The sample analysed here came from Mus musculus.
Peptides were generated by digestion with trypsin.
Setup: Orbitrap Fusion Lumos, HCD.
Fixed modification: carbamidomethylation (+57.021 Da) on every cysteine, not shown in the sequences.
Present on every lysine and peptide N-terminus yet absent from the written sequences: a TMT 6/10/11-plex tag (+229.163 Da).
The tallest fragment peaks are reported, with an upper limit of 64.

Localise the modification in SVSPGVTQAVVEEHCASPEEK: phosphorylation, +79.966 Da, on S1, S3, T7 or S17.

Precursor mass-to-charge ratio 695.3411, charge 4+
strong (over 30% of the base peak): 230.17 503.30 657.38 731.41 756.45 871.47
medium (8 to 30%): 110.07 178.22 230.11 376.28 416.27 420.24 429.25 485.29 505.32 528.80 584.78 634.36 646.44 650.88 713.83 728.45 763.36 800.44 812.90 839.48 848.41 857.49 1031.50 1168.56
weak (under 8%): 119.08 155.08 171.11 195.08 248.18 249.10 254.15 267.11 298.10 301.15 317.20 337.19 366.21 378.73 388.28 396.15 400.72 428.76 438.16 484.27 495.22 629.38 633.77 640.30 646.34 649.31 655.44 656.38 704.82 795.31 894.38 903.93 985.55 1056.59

The position is S17, as in SVSPGVTQAVVEEHCAS(+79.97)PEEK. The assignment to S17 agrees with b7 at 857.49, b8 at 985.55 and b9 at 1056.59, while the assignment to T7 does not. Compatible with b3 at 503.30, b5 at 657.38 and b6 at 756.45: S17. Not compatible: S3. S17, not S1, is consistent with b3 at 503.30, b5 at 657.38 and b6 at 756.45.

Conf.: almost certain, 99%
Fragment annotation:
immonium H: 110.07
int. PG: 155.08
int. AV: 171.11
int. TQ: 230.11
intact tag: 230.17
int. EH-18: 249.10
int. PGV: 254.15
int. EH: 267.11
int. HC: 298.10
int. TQA: 301.15
b1: 317.20
y4^2: 366.21
y1: 376.28
a2: 388.28
int. EEH: 396.15
y5-98^2: 400.72
b2: 416.27
b3-18: 485.29
int. VEEH: 495.22
b3: 503.30
y2: 505.32
y8-98^2: 584.78
a5: 629.38
y8^2: 633.77
y3: 634.36
y9-98^2: 649.31
b5: 657.38
y10-98^2: 713.83
a6: 728.45
y4: 731.41
b6: 756.45
y11-98^2: 763.36
y5-98: 800.44
y12-98^2: 812.90
b7-18: 839.48
y13-98^2: 848.41
b7: 857.49
y6-98: 871.47
b8: 985.55
y7-98: 1031.50
b9: 1056.59
y8-98: 1168.56